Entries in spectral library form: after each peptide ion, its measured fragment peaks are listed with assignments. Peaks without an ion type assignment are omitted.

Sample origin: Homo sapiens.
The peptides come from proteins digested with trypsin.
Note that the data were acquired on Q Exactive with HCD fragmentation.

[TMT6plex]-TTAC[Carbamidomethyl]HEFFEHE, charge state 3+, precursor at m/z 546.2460
mz 120.081 | int 24 | id Imm-F; mz 133.043 | int 16 | id Imm-C(cam); mz 230.170 | int 55 | id tag ion
mz 249.123 | int 8 | id internal EF-CO; mz 267.109 | int 40 | id y2-H2O; mz 277.118 | int 9 | id internal EF
mz 285.119 | int 53 | id y2; mz 331.218 | int 15 | id b1; mz 400.700 | int 39 | id b5(2+)
mz 414.254 | int 10 | id b2-H2O; mz 432.265 | int 37 | id b2; mz 465.221 | int 100 | id b6(2+)
mz 475.310 | int 17 | id a3; mz 503.303 | int 59 | id b3; mz 538.755 | int 31 | id b7(2+)
mz 635.337 | int 37 | id a4; mz 663.334 | int 100 | id b4; mz 708.298 | int 9 | id y5
Reliability: 99%

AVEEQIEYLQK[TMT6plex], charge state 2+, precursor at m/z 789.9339
mz 136.076 | int 8 | id Imm-Y; mz 143.118 | int 35 | id a2; mz 171.113 | int 38 | id b2
mz 201.124 | int 5 | id internal VE-CO; mz 229.118 | int 6 | id internal VE; mz 230.170 | int 94 | id tag ion
mz 240.098 | int 9 | id internal EQ-H2O; mz 241.082 | int 33 | id internal EE-H2O; mz 258.108 | int 20 | id internal EQ
mz 259.092 | int 21 | id internal EE; mz 300.155 | int 24 | id b3; mz 369.140 | int 36 | id internal EEQ-H2O
mz 376.276 | int 100 | id y1; mz 387.151 | int 21 | id internal EEQ; mz 429.197 | int 8 | id b4
mz 486.326 | int 5 | id y2-H2O; mz 487.308 | int 36 | id y2-NH3; mz 504.335 | int 87 | id y2
mz 617.418 | int 62 | id y3; mz 780.481 | int 56 | id y4; mz 891.513 | int 6 | id y5-H2O
mz 892.503 | int 6 | id y5-NH3; mz 909.524 | int 67 | id y5; mz 1022.602 | int 29 | id y6
mz 1150.657 | int 6 | id y7
Reliability: 99%